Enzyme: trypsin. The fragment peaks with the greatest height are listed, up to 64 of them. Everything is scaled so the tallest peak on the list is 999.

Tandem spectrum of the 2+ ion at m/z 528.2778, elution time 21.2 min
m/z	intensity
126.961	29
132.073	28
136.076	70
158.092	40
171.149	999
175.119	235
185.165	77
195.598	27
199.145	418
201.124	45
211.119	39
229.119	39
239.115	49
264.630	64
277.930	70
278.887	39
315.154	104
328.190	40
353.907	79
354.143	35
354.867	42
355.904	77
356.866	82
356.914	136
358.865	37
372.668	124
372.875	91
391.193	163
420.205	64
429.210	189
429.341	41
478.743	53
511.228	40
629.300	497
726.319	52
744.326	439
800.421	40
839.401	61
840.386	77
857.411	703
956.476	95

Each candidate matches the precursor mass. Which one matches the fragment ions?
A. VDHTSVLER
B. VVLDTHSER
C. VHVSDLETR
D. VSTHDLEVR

The answer is VVLDTHSER, option B. Match counts for b and y ions: 3 for A, 12 for B, 3 for C and 3 for D.

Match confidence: 0.99
Annotated peaks:
- a2, 171.149
- y7, 857.411
- y5, 629.300
- y6, 744.326
- b2, 199.145
- y1, 175.119
- y7++, 429.210
- y3, 391.193
- y6++, 372.668
- y5++, 315.154
- y8, 956.476
- y7-NH3, 840.386
- y7-H2O++, 420.205
- y4++, 264.630
- y7-H2O, 839.401
- y8++, 478.743
- y6-H2O, 726.319
- int TH, 239.115
- int LD-CO, 201.124
- y1-NH3, 158.092
- y4-NH3, 511.228
- int TH-CO, 211.119
- int LD, 229.119
- int DTH, 354.143